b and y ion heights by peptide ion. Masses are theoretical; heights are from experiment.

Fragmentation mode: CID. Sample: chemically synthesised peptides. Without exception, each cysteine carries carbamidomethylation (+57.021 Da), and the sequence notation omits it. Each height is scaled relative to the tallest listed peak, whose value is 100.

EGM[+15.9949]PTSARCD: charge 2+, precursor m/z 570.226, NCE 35
806.346;100 y7+|608.246;42 y5+|403.677;22 y7++|450.177;20 y3+|521.214;16 y4+|334.107;12 b3+|477.194;12 y8++|294.075;5 y2+|709.293;4 y6+|423.692;2 b8++
503.708;2 b9++|532.207;2 b5+|690.276;2 b7+|846.377;2 b8+|505.705;1 y9++

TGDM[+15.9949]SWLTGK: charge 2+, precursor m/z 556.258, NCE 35
305.182;100 y3+|691.377;70 y6+|418.266;57 y4+|477.223;50 y8++|838.413;39 y7+|604.345;37 y5+|204.134;36 y2+|953.440;34 y8+|274.103;26 b3+|807.334;25 b7+
421.139;23 b4+|505.734;18 y9++|419.710;17 y7++|908.382;17 b8+|1010.461;15 y9+|694.250;10 b6+|508.171;8 b5+|159.076;3 b2+|965.403;3 b9+

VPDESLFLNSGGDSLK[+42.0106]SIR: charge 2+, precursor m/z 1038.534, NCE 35
1175.601;100 y11+|1288.686;77 y12+|1435.754;67 y13+|1061.559;63 y10+|974.527;61 y9+|745.457;52 y6+|1015.509;23 b9+|917.505;22 y8+|901.467;21 b8+|989.000;21 y18++
1331.611;21 b13+|545.341;15 y4+|1548.838;14 y14+|788.383;13 b7+|375.235;11 y3+|1635.870;11 y15+|641.314;10 b6+|1701.833;10 b16+|860.484;9 y7+|1418.643;8 b14+
658.425;7 y5+|1102.542;7 b10+|1531.728;7 b15+|882.960;6 y16++|1159.563;6 b11+|1901.949;6 b18+|441.198;5 b4+|528.230;5 b5+|1879.940;4 y17+|1216.584;3 b12+
1764.913;3 y16+|312.155;1 b3+|894.936;1 b17++

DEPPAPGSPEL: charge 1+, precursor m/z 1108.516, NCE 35
864.446;100 y9+|599.304;41 y6+|751.326;15 b8+|977.421;6 b10+|358.197;2 y3+|670.341;2 y7+|767.393;2 y8+|993.489;2 y10+

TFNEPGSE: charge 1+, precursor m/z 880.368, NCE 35
389.167;100 y4+|733.315;23 b7+|492.209;10 b4+|632.252;9 y6+|518.209;4 y5+|646.283;3 b6+|292.114;2 y3+|589.262;2 b5+|363.166;1 b3+

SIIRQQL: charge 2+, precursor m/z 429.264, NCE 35
657.404;100 y5+|363.716;60 b6++|201.123;37 b2+|726.426;23 b6+|544.320;22 y4+|314.207;19 b3+|598.367;13 b5+|388.219;10 y3+|470.309;8 b4+|132.102;7 y1+
385.748;7 y6++|260.160;6 y2+|329.206;6 y5++|299.687;1 b5++

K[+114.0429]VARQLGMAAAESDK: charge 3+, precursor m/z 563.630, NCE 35
535.300;100 b9++|499.782;88 b8++|674.338;86 y13++|620.289;73 y6+|691.326;64 y7+|405.751;57 b6++|549.251;57 y5+|879.388;51 y9+|434.262;34 b7++|723.872;30 y14++
810.494;26 b6+|822.366;23 y8+|670.859;22 b12++|349.172;21 y3+|478.214;20 y4+|606.338;20 b11++|714.375;19 b13++|697.410;16 b5+|570.819;14 b10++|771.888;14 b14++
867.516;11 b7+|411.687;10 y8++|342.214;9 b2+|638.819;9 y12++|496.740;8 y10++|998.556;7 b8+|175.090;6 y3++|440.197;6 y9++|262.140;5 y2+|346.167;5 y7++
413.251;4 b3+|569.352;4 b4+|239.611;3 y4++|285.180;3 b4++|310.648;3 y6++|275.129;2 y5++|992.472;2 y10+|207.129;1 b3++|1069.594;1 b9+